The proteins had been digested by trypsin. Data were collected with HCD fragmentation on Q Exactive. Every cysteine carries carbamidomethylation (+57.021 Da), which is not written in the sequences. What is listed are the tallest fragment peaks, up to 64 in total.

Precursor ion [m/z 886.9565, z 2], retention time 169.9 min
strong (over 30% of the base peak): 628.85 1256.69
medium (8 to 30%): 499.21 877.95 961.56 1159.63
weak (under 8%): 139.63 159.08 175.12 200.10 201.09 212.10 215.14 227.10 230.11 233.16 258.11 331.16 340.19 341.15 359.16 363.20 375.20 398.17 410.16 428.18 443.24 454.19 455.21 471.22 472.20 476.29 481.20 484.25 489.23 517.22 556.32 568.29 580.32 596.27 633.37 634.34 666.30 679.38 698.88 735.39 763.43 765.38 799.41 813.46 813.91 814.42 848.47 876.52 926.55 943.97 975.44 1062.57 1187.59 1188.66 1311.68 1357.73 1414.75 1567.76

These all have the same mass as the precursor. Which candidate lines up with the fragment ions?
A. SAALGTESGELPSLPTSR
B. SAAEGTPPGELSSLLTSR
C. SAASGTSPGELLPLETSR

Candidate B: SAAEGTPPGELSSLLTSR.

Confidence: 99%
Marked peaks:
mz,ion
159.08,b2
175.12,y1
201.09,int. AE
212.10,b3-H2O
215.14,int. LT
230.11,b3
258.11,int. AEG
331.16,a4
341.15,b4-H2O
359.16,b4
363.20,y3
398.17,b5-H2O
476.29,y4
489.23,a6
499.21,b6-H2O
517.22,b6
580.32,y11++
596.27,b7-H2O
628.85,y12++
679.38,y13++
698.88,y14-H2O++
763.43,y7
799.41,y16-NH3++
876.52,y8
877.95,prec-H2O++
1062.57,y10
1159.63,y11
1256.69,y12
1357.73,y13
1414.75,y14